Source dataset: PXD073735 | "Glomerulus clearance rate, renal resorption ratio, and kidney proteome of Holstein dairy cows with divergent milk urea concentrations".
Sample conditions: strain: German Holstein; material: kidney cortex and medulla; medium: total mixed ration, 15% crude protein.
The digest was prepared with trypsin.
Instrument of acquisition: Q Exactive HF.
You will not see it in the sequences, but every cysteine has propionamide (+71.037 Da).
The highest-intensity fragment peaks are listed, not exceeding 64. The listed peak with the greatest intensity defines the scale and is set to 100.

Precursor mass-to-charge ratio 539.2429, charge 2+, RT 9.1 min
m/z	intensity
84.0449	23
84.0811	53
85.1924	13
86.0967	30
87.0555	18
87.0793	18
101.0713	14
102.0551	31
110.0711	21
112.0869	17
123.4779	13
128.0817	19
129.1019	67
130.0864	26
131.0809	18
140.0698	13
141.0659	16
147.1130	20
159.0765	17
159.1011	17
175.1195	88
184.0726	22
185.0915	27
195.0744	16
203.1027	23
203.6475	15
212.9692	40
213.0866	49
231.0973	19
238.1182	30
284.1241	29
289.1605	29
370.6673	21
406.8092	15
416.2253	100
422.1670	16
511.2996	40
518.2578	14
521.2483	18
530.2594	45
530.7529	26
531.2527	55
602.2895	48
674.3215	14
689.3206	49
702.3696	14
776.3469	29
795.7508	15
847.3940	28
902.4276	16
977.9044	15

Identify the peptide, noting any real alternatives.
ETASSAN(+0.98)GPSR, 99%

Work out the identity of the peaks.
ion	m/z
y4	416.2253
y1	175.1195
y5	531.2527
b2-H2O	213.0866
y7	689.3206
y6	602.2895
a1	102.0551
b3-H2O	284.1241
y8	776.3469
y9	847.3940
a2	203.1027
imm. E-H2O	84.0449
b2	231.0973
imm. R-NH3	112.0869